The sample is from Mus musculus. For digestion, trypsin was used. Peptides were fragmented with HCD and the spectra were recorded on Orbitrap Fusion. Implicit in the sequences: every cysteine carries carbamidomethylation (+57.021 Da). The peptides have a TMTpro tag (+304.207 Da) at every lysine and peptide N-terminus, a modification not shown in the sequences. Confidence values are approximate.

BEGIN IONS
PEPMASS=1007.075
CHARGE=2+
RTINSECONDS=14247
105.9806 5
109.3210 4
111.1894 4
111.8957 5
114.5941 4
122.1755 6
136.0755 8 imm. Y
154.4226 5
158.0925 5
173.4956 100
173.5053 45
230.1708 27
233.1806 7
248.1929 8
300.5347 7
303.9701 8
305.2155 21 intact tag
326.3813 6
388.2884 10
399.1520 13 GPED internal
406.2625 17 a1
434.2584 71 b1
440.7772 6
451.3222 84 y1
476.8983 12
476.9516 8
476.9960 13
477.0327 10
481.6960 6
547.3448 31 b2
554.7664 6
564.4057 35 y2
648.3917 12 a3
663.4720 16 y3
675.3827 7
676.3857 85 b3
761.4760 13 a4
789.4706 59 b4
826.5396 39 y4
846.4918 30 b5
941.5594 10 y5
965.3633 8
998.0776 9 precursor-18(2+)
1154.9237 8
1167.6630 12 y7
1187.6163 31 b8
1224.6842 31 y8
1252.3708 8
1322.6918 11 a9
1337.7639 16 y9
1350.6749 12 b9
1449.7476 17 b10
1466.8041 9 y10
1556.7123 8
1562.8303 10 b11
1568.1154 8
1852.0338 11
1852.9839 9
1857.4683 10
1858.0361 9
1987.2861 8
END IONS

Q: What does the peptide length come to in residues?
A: 12 residues.

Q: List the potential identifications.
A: EIELGPEDYVIK, 99%

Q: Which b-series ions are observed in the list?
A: b1, b2, b3, b4, b5, b8, b9, b10 and b11.

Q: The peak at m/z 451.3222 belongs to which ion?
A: The m/z 451.3222 peak is y1, meaning the last residue (K), charge 1+.